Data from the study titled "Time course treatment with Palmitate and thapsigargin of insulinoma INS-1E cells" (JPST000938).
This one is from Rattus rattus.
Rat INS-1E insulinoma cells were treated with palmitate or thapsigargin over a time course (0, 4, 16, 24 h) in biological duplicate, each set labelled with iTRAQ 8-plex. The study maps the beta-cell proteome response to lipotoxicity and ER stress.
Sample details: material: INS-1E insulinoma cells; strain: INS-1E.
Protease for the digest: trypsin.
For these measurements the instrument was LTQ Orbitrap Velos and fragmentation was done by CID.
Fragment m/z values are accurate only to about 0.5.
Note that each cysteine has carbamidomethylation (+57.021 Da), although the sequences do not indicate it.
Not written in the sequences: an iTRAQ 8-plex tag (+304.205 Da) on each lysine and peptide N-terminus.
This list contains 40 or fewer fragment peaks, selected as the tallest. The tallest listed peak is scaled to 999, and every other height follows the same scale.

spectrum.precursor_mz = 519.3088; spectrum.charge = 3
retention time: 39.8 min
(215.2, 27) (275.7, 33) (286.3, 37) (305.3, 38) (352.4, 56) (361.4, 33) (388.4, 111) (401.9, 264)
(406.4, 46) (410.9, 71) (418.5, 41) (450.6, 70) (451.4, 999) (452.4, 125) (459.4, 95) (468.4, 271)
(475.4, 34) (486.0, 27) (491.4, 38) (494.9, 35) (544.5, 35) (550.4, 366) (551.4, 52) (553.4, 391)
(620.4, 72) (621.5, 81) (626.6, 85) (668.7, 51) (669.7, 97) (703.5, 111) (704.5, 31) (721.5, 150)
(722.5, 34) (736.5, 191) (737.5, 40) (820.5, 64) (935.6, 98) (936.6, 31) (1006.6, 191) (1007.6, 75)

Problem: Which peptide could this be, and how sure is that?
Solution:
- SDLTVDAVK - very strong

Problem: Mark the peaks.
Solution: 275.7 y(2)^2+, 352.4 b(4)-H2O^2+, 361.4 b(4)^2+, 401.9 b(5)-H2O^2+, 410.9 b(5)^2+, 418.5 y(5)^2+, 451.4 y(1), 452.4 y(1) M+1, 459.4 b(6)-H2O^2+, 468.4 b(6)^2+, 494.9 b(7)-H2O^2+, 544.5 b(8)-H2O^2+, 550.4 y(2), 551.4 y(2) M+1, 553.4 b(8)^2+, 620.4 b(3), 621.5 y(3), 703.5 b(4)-H2O, 704.5 b(4)-H2O M+1, 721.5 b(4), 722.5 b(4) M+1, 736.5 y(4), 737.5 y(4) M+1, 820.5 b(5), 935.6 b(6), 1006.6 b(7), 1007.6 b(7) M+1

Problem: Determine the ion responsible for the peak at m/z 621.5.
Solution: Peak at m/z 621.5, assigned y(3): the last 3 residues (AVK), charge 1+.